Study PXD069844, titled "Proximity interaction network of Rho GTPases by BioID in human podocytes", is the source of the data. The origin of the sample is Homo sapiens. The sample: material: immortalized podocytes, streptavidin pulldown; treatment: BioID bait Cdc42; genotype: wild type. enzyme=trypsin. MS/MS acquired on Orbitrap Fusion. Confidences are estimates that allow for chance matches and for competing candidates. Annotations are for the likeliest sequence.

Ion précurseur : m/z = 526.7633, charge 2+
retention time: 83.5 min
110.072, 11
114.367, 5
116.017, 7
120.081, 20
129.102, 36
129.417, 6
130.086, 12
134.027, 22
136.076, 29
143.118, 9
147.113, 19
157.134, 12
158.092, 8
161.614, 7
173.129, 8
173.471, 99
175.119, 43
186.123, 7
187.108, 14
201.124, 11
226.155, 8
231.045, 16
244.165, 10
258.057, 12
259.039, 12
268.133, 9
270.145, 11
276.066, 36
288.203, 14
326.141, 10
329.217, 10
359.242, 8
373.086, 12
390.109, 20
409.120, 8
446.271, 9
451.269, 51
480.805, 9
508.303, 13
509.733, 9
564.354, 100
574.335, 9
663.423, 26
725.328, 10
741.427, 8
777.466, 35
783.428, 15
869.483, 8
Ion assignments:
175.119,y1
288.203,y2
451.269,y3
564.354,y4
663.423,y5
777.466,y6
276.066,b2
390.109,b3
158.092,y1-17
258.057,b2-18
259.039,b2-17
373.086,b3-17
134.027,a1
136.076,Y immonium
Top hit: C[Carboxymethyl]NNVLYIR
Assignment confidence: firm
Modified residues: carboxymethylation on C1
Formula: C45H73N13O14S
Error: -0.0 ppm
Share of listed intensity explained: 48%
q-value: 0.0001
Source protein: Small nuclear ribonucleoprotein F (SNRPF, P62306)
Protein's organism: Homo sapiens
Neutral mass: 1051.512 Da